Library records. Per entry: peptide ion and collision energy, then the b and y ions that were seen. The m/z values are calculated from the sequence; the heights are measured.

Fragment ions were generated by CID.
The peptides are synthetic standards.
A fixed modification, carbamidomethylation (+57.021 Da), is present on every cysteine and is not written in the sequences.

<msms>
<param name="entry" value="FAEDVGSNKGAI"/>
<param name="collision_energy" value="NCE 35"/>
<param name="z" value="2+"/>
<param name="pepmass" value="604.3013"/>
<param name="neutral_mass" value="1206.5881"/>
<mz>203.139 219.113 260.160 295.169 348.155 373.214 388.255 463.182 495.249 502.298 503.235 530.767 538.754 562.251 589.330 619.272 646.352 706.304 745.420 820.347 860.447 948.442 989.490 1005.464 1060.527 1076.501</mz>
<intensity>19 83 15 1 69 13 37 158 86 95 47 53 260 382 147 55 999 35 211 15 184 73 146 90 21 153</intensity>
<assignment>"y2" "b2" "y3" "y6 2+" "b3" "y8 2+" "y4" "b4" "y10 2+" "y5" "b10 2+" "y11 2+" "b11 2+" "b5" "y6" "b6" "y7" "b7" "y8" "b8" "y9" "b9" "y10" "b10" "y11" "b11"</assignment>
</msms>

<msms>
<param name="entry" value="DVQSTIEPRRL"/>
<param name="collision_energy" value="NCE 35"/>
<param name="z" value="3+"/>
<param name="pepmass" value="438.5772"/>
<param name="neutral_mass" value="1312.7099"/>
<mz>132.102 215.103 271.182 288.203 335.703 343.161 392.245 430.193 442.769 486.285 531.241 541.357 550.315 591.815 644.325 670.399 773.368</mz>
<intensity>52 191 53 4 35 94 77 241 2 563 9 182 999 51 10 2 9</intensity>
<assignment>"y1" "b2" "y4 2+" "y2" "y5 2+" "b3" "y6 2+" "b4" "y7 2+" "y8 2+" "b5" "y4" "y9 2+" "b10 2+" "b6" "y5" "b7"</assignment>
</msms>

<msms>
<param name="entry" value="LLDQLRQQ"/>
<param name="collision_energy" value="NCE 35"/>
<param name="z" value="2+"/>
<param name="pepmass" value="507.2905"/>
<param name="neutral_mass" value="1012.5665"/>
<mz>147.076 227.175 275.135 336.693 342.202 370.227 394.206 431.236 434.256 450.749 470.261 544.320 583.345 672.379 739.446 787.406 867.505 900.490</mz>
<intensity>26 291 76 7 167 3 134 595 45 128 150 322 197 217 271 999 252 30</intensity>
<assignment>"y1" "b2" "y2" "y5 2+" "b3" "b6 2+" "y6 2+" "y3" "b7 2+" "y7 2+" "b4" "y4" "b5" "y5" "b6" "y6" "b7" "y7"</assignment>
</msms>

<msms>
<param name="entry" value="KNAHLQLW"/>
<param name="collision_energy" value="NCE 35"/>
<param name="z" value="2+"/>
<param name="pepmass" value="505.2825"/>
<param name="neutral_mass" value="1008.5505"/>
<mz>205.097 226.124 243.145 314.182 318.181 346.696 384.214 403.238 441.235 446.240 451.241 559.324 564.325 692.384 696.383 767.420 805.468 881.463</mz>
<intensity>242 5 16 19 335 177 3 999 6 88 165 68 235 373 69 31 440 88</intensity>
<assignment>"y1" "b4 2+" "b2" "b3" "y2" "b6 2+" "y6 2+" "b7 2+" "y7 2+" "y3" "b4" "y4" "b5" "b6" "y5" "y6" "b7" "y7"</assignment>
</msms>

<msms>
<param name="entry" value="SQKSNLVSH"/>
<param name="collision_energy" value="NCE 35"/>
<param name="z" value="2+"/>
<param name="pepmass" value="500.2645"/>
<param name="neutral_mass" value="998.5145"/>
<mz>156.077 216.098 216.116 228.134 243.109 273.138 285.156 328.672 342.177 344.193 379.214 392.719 422.730 431.225 455.261 456.749 545.268 569.304 656.336 658.352 757.420 784.431 844.452</mz>
<intensity>835 350 350 265 699 36 94 44 247 154 60 407 171 167 344 327 55 257 999 591 715 741 653</intensity>
<assignment>"y1" "b2" "b4 2+" "y4 2+" "y2" "b5 2+" "y5 2+" "y6 2+" "y3" "b3" "b7 2+" "y7 2+" "b8 2+" "b4" "y4" "y8 2+" "b5" "y5" "y6" "b6" "b7" "y7" "b8"</assignment>
</msms>

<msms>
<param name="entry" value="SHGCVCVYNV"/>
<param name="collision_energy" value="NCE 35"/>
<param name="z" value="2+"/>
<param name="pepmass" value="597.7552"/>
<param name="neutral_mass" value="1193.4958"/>
<mz>225.098 232.129 282.120 351.128 395.193 400.663 442.150 482.194 494.261 539.216 541.219 554.239 654.292 701.249 753.360 800.318 913.391 963.381 970.412 1077.424</mz>
<intensity>10 230 2 4 400 35 24 143 135 999 238 8 191 157 17 949 5 794 20 48</intensity>
<assignment>"b2" "y2" "b3" "b6 2+" "y3" "b7 2+" "b4" "b8 2+" "y4" "b9 2+" "b5" "y9 2+" "y5" "b6" "y6" "b7" "y7" "b8" "y8" "b9"</assignment>
</msms>

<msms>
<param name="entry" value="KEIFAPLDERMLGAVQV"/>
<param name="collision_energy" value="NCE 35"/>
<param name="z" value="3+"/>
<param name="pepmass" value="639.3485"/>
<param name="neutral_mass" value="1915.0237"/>
<mz>246.145 258.145 295.171 345.213 371.229 400.239 416.250 437.252 473.272 501.774 518.297 522.274 559.287 586.356 589.334 600.325 615.829 664.356 665.845 686.387 699.874 717.396 722.387 750.898 786.416 799.471 835.950 873.497 894.472 899.980 914.498 1002.540 1043.541 1117.567 1330.682 1398.741</mz>
<intensity>61 5 2 45 10 6 10 3 47 11 10 28 16 28 62 188 26 9 47 8 11 14 358 125 758 9 999 11 30 590 13 3 2 2 1 1</intensity>
<assignment>"y2" "b2" "b5 2+" "y3" "b3" "b7 2+" "y4" "y8 2+" "y5" "y9 2+" "b4" "b9 2+" "y10 2+" "y6" "b5" "b10 2+" "y11 2+" "y12 2+" "b11 2+" "b6" "y13 2+" "y7" "b12 2+" "b13 2+" "b14 2+" "b7" "b15 2+" "y8" "y16 2+" "b16 2+" "b8" "y9" "b9" "y10" "b11" "y13"</assignment>
</msms>

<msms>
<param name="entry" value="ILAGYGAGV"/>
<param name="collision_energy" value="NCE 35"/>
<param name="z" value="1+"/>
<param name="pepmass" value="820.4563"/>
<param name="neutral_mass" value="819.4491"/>
<mz>246.145 298.213 303.166 355.234 466.230 518.297 523.251 575.319 594.288 646.356 703.377 707.372</mz>
<intensity>9 5 25 25 188 314 340 251 704 999 595 57</intensity>
<assignment>"y3" "b3" "y4" "b4" "y5" "b5" "y6" "b6" "y7" "b7" "b8" "y8"</assignment>
</msms>

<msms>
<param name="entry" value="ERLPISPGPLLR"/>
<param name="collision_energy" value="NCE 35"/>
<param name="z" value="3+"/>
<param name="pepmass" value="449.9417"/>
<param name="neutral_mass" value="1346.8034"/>
<mz>175.119 200.121 201.147 248.648 249.674 278.184 286.151 288.203 305.190 326.711 348.706 370.227 397.232 399.235 401.287 425.743 426.769 474.269 475.295 496.288 498.340 531.837 555.361 587.353 609.372 652.414 696.404 739.446 793.457 850.478 852.530 949.583</mz>
<intensity>4 1 1 15 32 7 3 3 25 999 324 418 33 8 13 124 5 2 4 3 98 3 54 8 163 258 437 37 1 10 1 1</intensity>
<assignment>"y1" "b3 2+" "y3 2+" "b4 2+" "y4 2+" "y5 2+" "b2" "y2" "b5 2+" "y6 2+" "b6 2+" "y7 2+" "b7 2+" "b3" "y3" "b8 2+" "y8 2+" "b9 2+" "y9 2+" "b4" "y4" "y10 2+" "y5" "b11 2+" "b5" "y6" "b6" "y7" "b7" "b8" "y8" "y9"</assignment>
</msms>